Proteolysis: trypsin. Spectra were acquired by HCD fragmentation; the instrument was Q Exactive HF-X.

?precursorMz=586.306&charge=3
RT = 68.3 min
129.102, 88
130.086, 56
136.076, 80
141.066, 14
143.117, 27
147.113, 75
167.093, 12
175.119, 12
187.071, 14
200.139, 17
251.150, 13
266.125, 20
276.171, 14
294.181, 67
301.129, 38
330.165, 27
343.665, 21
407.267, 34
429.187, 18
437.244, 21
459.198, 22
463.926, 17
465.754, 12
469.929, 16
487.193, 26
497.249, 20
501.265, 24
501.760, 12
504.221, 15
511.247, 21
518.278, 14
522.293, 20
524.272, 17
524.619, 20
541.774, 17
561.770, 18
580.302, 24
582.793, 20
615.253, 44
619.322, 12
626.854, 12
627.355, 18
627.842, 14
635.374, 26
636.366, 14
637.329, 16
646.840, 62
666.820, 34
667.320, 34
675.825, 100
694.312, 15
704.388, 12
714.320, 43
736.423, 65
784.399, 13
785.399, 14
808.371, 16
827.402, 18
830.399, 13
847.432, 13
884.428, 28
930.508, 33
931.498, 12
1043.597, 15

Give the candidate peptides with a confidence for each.
1) ADYHQVLGHTLDIFK (prob. 99%)

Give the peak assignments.
147.113 y1+; 294.181 y2+; 407.267 y3+; 522.293 y4+; 635.374 y5+; 736.423 y6+; 437.244 y7++; 930.508 y8+; 465.754 y8++; 1043.597 y9+; 704.388 y12++; 469.929 y12+++; 187.071 b2+; 487.193 b4+; 615.253 b5+; 714.320 b6+; 827.402 b7+; 884.428 b8+; 511.247 b9++; 561.770 b10++; 675.825 b12++; 129.102 y1-H2O+; 130.086 y1-NH3+; 276.171 y2-H2O+; 626.854 y11-H2O++; 627.355 y11-NH3++; 666.820 b12-H2O++; 667.320 b12-NH3++; 459.198 a4+; 580.302 precursor-H2O+++; 266.125 int HQ; 301.129 int YH; 330.165 int TLD; 429.187 int YHQ; 136.076 immonium Y